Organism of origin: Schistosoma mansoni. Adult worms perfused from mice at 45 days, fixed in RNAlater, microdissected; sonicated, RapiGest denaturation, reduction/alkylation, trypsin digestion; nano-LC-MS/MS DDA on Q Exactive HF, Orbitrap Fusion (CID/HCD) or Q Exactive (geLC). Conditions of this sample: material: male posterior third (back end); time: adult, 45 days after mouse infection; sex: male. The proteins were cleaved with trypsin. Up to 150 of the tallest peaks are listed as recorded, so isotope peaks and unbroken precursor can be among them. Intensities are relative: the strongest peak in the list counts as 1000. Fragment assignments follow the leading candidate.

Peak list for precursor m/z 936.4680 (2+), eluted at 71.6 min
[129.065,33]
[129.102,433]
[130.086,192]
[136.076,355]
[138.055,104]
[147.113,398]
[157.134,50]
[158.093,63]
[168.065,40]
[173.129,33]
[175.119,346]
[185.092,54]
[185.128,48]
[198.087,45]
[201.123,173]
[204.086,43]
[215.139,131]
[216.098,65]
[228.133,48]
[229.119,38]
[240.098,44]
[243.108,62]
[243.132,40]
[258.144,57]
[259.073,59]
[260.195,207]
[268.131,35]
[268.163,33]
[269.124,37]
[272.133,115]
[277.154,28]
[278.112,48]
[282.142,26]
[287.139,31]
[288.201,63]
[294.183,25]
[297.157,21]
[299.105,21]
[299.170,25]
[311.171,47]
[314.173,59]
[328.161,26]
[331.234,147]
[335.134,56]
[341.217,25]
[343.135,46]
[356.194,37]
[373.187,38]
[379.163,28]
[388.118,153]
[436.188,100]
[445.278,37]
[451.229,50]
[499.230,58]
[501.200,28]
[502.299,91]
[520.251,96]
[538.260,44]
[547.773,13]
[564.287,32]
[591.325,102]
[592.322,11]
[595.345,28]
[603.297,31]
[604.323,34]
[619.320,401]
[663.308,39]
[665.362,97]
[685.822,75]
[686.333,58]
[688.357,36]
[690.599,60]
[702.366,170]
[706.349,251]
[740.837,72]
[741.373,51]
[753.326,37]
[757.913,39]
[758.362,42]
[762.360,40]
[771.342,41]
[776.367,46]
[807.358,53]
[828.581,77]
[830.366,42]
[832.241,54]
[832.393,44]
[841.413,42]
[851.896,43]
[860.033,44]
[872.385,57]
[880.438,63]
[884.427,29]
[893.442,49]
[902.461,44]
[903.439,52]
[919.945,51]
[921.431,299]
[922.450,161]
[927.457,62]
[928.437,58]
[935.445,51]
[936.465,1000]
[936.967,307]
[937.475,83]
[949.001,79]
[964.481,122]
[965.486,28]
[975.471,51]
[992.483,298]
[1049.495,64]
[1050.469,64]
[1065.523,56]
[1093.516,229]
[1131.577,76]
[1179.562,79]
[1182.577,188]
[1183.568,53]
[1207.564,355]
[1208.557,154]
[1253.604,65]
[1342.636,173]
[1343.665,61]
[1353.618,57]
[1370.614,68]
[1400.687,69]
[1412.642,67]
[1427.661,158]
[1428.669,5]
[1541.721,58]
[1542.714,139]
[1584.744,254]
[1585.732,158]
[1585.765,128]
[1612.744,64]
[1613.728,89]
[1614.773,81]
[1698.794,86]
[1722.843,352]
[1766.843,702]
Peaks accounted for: y1 +K at 147.113, y2 +L at 260.195, y3 +A at 331.234, y4 +N at 445.278, y5 +G at 502.299, y6 +Y at 665.362, y8 +TN at 880.438, y12 at 1253.604, b2 +RD at 272.133, b3 +T at 373.187, b4 +F at 520.251, b5 +V at 619.320, b6 +S at 706.349, b8 +SQ at 921.431, b9 +A at 992.483, b10 +T at 1093.516, b11 +N at 1207.564, b12 +Y at 1370.614, b12²⁺ at 685.822, b13 +G at 1427.661, b14 +N at 1541.721, b14²⁺ at 771.342, b15 +A at 1612.744, y1-H2O at 129.102, y1-NH3 at 130.086, y14-H2O²⁺ at 741.373, y16-NH3 at 1698.794, b7-NH3 at 776.367, b8-H2O at 903.439, b9-NH3 at 975.471, b10-H2O²⁺ at 538.260, b12-NH3 at 1353.618, b14-H2O²⁺ at 762.360, a5 at 591.325, a8 at 893.442, a9 at 964.481, a12 at 1342.636, a15 at 1584.744, precursor-H2O²⁺ at 927.457, precursor²⁺ at 936.465, internal AL-CO at 157.134, internal AL at 185.128, internal SQ-H2O at 198.087, internal SQ at 216.098, internal GNA at 243.108, internal NY at 278.112, internal NAL at 299.170, internal NYG at 335.134, internal GNAL at 356.194, internal TNY at 379.163, imm(Y) at 136.076, precursor²⁺ isotope at 936.967, precursor²⁺ 2nd isotope at 937.475, a9 isotope at 965.486, b11 isotope at 1208.557, b13 isotope at 1428.669
Likeliest peptide: RDTFVSSQATNYGNALK (0.99)
PTMs: none | Chemical formula: C80H126N24O28 | Calculated mass: 1870.9173 Da | Intensity explained: 56% | Residues the ladder does not order: R1-D2, S7-Q8